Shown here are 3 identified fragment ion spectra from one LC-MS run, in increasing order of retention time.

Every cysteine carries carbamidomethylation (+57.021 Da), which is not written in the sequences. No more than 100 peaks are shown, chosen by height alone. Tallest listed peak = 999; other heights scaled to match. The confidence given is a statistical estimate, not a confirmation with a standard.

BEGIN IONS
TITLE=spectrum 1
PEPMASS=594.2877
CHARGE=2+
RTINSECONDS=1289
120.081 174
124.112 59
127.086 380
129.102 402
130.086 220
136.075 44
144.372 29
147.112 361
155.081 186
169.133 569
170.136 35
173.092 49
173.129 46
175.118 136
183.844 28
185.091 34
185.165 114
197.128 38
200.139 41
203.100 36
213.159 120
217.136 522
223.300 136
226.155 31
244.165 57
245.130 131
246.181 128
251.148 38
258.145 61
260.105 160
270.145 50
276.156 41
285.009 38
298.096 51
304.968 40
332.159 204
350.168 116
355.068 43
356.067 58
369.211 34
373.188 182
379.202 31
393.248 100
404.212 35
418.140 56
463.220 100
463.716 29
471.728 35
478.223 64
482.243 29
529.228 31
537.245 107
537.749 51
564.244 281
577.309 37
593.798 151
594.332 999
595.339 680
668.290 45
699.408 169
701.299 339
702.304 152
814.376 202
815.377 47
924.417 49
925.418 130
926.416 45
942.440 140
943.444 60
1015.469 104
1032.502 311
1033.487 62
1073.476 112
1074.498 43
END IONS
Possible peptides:
#1 IMQLHCQEK picked at isotope +1, probability 0.99
Labelled peaks: [(147.112, "y1"), (276.156, "y2"), (404.212, "y3"), (564.244, "y4"), (701.299, "y5"), (814.376, "y6"), (942.440, "y7"), (471.728, "y7(2+)"), (1073.476, "y8"), (537.245, "y8(2+)"), (245.130, "b2"), (373.188, "b3"), (129.102, "y1-H2O"), (130.086, "y1-NH3"), (258.145, "y2-H2O"), (924.417, "y7-H2O"), (925.418, "y7-NH3"), (463.220, "y7-NH3(2+)"), (217.136, "a2"), (418.140, "internal-CQE"), (537.749, "y8(2+) iso1"), (702.304, "y5 iso1"), (815.377, "y6 iso1"), (926.416, "y7-NH3 iso1"), (943.444, "y7 iso1")]

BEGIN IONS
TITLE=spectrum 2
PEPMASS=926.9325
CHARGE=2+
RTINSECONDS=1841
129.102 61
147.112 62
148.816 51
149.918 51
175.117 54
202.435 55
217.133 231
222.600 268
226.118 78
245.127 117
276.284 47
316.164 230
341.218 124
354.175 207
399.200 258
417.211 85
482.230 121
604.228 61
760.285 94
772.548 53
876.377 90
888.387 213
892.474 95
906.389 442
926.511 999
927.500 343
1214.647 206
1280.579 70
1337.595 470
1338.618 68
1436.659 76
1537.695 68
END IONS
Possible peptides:
#1 PFATVGSSSTSGEGTQPSR, probability 0.90
Labelled peaks: [(175.117, "y1"), (1280.579, "y13"), (1337.595, "y14"), (1436.659, "y15"), (1537.695, "y16"), (245.127, "b2"), (316.164, "b3"), (417.211, "b4"), (399.200, "b4-H2O"), (217.133, "a2"), (226.118, "internal-QP")]

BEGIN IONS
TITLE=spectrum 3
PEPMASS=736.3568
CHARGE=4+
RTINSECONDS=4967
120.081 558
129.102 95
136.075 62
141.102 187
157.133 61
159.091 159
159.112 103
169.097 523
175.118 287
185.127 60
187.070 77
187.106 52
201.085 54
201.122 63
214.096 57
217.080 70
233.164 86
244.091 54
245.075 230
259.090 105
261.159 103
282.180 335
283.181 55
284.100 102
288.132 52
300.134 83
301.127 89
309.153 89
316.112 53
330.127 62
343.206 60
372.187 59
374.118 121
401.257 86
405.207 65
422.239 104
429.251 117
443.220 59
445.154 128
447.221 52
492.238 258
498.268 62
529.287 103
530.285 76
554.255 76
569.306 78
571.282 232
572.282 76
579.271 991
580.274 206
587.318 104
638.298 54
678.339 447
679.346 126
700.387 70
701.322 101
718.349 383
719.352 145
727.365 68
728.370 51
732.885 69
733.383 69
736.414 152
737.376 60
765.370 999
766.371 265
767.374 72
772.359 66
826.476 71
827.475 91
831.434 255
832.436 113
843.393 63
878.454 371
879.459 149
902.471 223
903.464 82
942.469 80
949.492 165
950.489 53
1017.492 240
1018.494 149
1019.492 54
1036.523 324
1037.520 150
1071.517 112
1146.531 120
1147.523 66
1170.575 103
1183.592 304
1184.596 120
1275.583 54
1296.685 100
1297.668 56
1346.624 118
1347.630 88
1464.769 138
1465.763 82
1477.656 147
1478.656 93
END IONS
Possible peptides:
#1 KDQAQFLADEEAMPALFSALSVSSTER picked at isotope +1, probability 0.99
Labelled peaks: [(175.118, "y1"), (405.207, "y3"), (492.238, "y4"), (579.271, "y5"), (678.339, "y6"), (765.370, "y7"), (878.454, "y8"), (949.492, "y9"), (1036.523, "y10"), (1183.592, "y11"), (1296.685, "y12"), (1464.769, "y14"), (732.885, "y14(2+)"), (372.187, "b3"), (443.220, "b4"), (571.282, "b5"), (718.349, "b6"), (831.434, "b7"), (902.471, "b8"), (1017.492, "b9"), (1146.531, "b10"), (1275.583, "b11"), (638.298, "b11(2+)"), (1346.624, "b12"), (1477.656, "b13"), (554.255, "b5-NH3"), (701.322, "b6-NH3"), (141.102, "internal-PA-CO"), (157.133, "internal-LA-CO"), (159.112, "internal-SV-CO"), (169.097, "internal-PA"), (185.127, "internal-LA"), (187.070, "internal-AD"), (187.106, "internal-SV"), (201.085, "internal-EA"), (201.122, "internal-LS"), (217.080, "internal-DE-CO"), (233.164, "internal-FL-CO"), (244.091, "internal-DQ"), (245.075, "internal-DE"), (259.090, "internal-EE"), (261.159, "internal-FL"), (282.180, "internal-PAL"), (300.134, "internal-AMP"), (316.112, "internal-ADE"), (330.127, "internal-EEA"), (374.118, "internal-DEE"), (429.251, "internal-PALF"), (445.154, "internal-ADEE"), (447.221, "internal-FLAD"), (587.318, "internal-PALFSA"), (120.081, "immonium F"), (283.181, "internal-PAL iso1"), (572.282, "b5 iso1"), (580.274, "y5 iso1"), (679.346, "y6 iso1"), (719.352, "b6 iso1"), (733.383, "y14(2+) iso1"), (766.371, "y7 iso1"), (767.374, "y7 iso2"), (832.436, "b7 iso1"), (879.459, "y8 iso1"), (950.489, "y9 iso1"), (1018.494, "b9 iso1"), (1019.492, "b9 iso2"), (1037.520, "y10 iso1"), (1184.596, "y11 iso1"), (1347.630, "b12 iso1"), (1465.763, "y14 iso1"), (1478.656, "b13 iso1")]

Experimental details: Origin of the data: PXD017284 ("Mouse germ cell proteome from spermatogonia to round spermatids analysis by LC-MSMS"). The sample was taken from Mus musculus. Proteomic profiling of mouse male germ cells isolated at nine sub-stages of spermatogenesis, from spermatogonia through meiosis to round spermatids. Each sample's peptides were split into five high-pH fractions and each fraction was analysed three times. The sample: material: male germ cells; fraction: fraction 2. The digest was prepared with trypsin. MS2 spectra: HCD, acquired on Q Exactive HF.